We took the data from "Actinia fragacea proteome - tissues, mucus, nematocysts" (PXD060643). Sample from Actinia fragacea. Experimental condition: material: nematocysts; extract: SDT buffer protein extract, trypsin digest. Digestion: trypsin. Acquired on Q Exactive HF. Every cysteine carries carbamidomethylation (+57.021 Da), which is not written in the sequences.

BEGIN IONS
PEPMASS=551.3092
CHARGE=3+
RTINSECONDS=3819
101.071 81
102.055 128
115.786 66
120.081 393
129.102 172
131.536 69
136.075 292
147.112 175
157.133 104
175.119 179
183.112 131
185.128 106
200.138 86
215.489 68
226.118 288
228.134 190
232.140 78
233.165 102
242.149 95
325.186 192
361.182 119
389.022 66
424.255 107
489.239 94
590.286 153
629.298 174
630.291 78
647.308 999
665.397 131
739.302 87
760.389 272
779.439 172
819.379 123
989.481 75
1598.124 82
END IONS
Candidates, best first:
#1 LNPQVVGALLGTQEGR (high)
PTMs: none | Calculated monoisotopic mass: 1650.9053 Da | Precursor error: +0.3 ppm | Share of listed intensity explained: 63% | Bond coverage: 10 of 15 | Protein match: COP9 signalosome complex subunit 6 (LOC116291659, A0A6P8HPW2)
Peaks accounted for: immonium Q = 101.071; immonium E = 102.055; int(AL-CO) = 157.133; y1 = 175.119; int(AL) = 185.128; a2 = 200.138; int(PQ) = 226.118; b2 = 228.134; y2 = 232.140; int(GAL) = 242.149; b3 = 325.186; y3 = 361.182; int(PQVV) = 424.255; y4 = 489.239; y5 = 590.286; y6-H2O = 629.298; y6 = 647.308; y7 = 760.389; b8 = 779.439